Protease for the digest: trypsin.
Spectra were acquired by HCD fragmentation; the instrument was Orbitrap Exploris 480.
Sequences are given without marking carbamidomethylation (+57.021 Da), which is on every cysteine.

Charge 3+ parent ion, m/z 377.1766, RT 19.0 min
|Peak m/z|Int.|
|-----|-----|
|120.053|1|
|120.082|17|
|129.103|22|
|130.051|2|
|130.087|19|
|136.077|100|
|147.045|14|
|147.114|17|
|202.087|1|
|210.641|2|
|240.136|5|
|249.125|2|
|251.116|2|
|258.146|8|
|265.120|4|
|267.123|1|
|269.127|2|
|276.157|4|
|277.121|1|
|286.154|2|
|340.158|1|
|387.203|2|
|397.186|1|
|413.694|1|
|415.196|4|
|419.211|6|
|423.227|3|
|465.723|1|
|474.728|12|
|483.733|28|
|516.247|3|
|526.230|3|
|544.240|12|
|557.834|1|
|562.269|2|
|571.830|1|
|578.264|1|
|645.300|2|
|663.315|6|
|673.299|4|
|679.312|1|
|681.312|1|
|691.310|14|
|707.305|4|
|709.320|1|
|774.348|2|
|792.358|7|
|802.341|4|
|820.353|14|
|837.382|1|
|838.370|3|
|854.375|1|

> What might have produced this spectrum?
YEREEFEK, probability 99%

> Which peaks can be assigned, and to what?
136.077 [imm(Y)]; 483.733 [y7^2]; 129.103 [y1-18]; 130.087 [y1-17]; 147.114 [y1]; 120.082 [imm(F)]; 474.728 [y7-18^2]; 544.240 [internal-EREE]; 258.146 [y2-18]; 419.211 [y6^2]; 276.157 [y2]; 415.196 [internal-ERE]; 265.120 [a2]; 707.305 [b5]; 423.227 [y3]; 562.269 [internal-REEF]; 249.125 [internal-EF-28]; 286.154 [internal-ER]; 854.375 [b6]; 277.121 [internal-EF]; 681.312 [y5]; 578.264 [b4]; 397.186 [internal-ERE-18]; 679.312 [a5]

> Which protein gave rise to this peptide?
Large ribosomal subunit protein uL16 (LOC113504531, A0A7E5WQP8), residues 176 to 183.

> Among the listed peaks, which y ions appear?
y1, y2, y3, y5, y6 and y7.

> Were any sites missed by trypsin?
No cut occurred after R3, so the count is 1.